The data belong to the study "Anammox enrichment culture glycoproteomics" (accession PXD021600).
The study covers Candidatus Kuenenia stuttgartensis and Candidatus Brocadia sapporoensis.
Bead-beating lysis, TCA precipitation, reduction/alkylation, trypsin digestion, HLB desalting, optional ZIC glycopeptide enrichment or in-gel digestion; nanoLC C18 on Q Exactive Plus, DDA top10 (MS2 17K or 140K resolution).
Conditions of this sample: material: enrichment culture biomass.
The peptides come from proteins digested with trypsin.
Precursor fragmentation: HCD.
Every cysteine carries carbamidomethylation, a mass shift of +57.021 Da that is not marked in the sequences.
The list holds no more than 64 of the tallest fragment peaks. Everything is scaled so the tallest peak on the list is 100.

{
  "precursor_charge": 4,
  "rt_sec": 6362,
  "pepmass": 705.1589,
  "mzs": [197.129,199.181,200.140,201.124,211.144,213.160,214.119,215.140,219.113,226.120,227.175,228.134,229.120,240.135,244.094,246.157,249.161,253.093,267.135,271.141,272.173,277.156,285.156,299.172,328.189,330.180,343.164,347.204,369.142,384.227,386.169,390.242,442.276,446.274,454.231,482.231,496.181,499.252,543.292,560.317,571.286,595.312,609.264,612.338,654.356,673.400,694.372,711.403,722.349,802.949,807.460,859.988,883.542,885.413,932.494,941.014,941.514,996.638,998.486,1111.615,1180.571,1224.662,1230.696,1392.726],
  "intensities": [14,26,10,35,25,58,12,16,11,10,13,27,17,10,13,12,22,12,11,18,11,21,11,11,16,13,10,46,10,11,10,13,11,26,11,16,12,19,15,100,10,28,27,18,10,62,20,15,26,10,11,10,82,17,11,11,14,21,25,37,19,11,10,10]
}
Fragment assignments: y5 = 560.317; y8 = 883.542; y6 = 673.400; b2 = 213.160; y3 = 347.204; VT internal = 201.124; b6-17 = 595.312; IN internal = 228.134; IL-28 internal = 199.181; y4 = 446.274; LP internal = 211.144; LY-28 internal = 249.161; LY internal = 277.156; b7-17 = 694.372; NGV internal = 271.141; b6 = 612.338; LD internal = 229.120; VLD internal = 328.189; b7 = 711.403; y5-17 = 543.292; y16^2+i = 941.514; ILY internal = 390.242; IL internal = 227.175; EN internal = 244.094; y3-17 = 330.180; y2 = 246.157; ENHD internal = 496.181; NV internal = 214.119; HD internal = 253.093; y8^2 = 442.276; y16-17^2 = 932.494; y16^2 = 941.014; b8-17 = 807.460; NGVI internal = 384.227; y11-18 = 1230.696; LDN internal = 343.164; IN-28 internal = 200.140; DNGV internal = 386.169; y14^2 = 802.949
Top candidate: LVLDNGVILYLLENHDLPIINVTAR - 0.99
PTMs: none | Molecular formula: C129H213N33O37 | Monoisotopic mass: 2816.5800 Da | Intensity explained: 70% | Bond coverage: 11 of 24 | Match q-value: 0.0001 | Neutral mass: 2816.606 Da | Order not fixed by the main ion series: L1-V2, L3-G6, Y10-L11, L12-L17, P18-I19, A24-R25